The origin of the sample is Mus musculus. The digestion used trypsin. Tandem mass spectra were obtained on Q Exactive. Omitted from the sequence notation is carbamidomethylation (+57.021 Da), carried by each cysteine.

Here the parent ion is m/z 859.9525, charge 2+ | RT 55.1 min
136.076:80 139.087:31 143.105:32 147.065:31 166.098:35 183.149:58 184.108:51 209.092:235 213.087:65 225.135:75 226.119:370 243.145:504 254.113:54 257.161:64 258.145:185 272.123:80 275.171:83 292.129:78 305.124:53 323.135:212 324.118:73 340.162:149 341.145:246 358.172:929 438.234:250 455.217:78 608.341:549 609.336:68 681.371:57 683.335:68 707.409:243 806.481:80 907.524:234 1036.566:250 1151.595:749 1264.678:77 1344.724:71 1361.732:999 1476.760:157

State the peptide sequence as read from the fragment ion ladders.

Precursor m/z 859.9525 at 2+ works out to 1717.890 Da neutral mass.

y series, read from the C-terminus, starting from water plus a proton (19.018):
y2 275.171: +256.153 = tentatively K + Q, order unknown
y3 438.234: +163.063 = Y
y5 608.341: +170.107 = tentatively A + V, or G + L/I, order unknown
y6 707.409: +99.068 = V
y7 806.481: +99.072 = V
y8 907.524: +101.043 = T
y9 1036.566: +129.042 = E
y10 1151.595: +115.029 = tentatively D
y11 1264.678: +113.083 = L/I
y12 1361.732: +97.054 = P
y13 1476.760: +115.028 = D
Going from the last y ion to the whole peptide (MH+): 242.14 = tentatively E + L/I, or K + N, order unknown

The b series is read from the N-terminus and starts from a proton (1.007):
b2 243.145: +242.138 = tentatively E + L/I, or K + N, order unknown
b3 358.172: +115.027 = D
b 683.335: +325.163 = an unresolved gap

The steps fix [242.138 Da]DPL[115.029 Da]ETVV[170.107 Da]Y[256.153 Da], where a mass stands for residues that they leave open. Any L could be I.

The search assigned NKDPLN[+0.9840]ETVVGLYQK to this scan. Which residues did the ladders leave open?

NK accounts for the 242.138 gap (calc. 242.138).
N[+0.9840] accounts for the 115.029 gap (calc. 115.027).
GL accounts for the 170.107 gap (calc. 170.106).
QK accounts for the 256.153 gap (calc. 256.154).
Its calculated mass is 1717.889 Da, and the precursor gives 1717.890.

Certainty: 99%
Assigned peaks: y2 = 275.17 | y3 = 438.23 | y5 = 608.34 | y6 = 707.41 | y7 = 806.48 | y8 = 907.52 | y9 = 1036.57 | y10 = 1151.60 | y11 = 1264.68 | y12 = 1361.73 | y12++ = 681.37 | y13 = 1476.76 | b2 = 243.15 | b3 = 358.17 | b6 = 683.34 | y2-H2O = 257.16 | y2-NH3 = 258.15 | b2-H2O = 225.14 | b2-NH3 = 226.12 | b3-H2O = 340.16 | b3-NH3 = 341.15 | internal DP = 213.09 | internal YQ = 292.13 | internal PLN[+0.9840]E = 455.22 | immonium Y = 136.08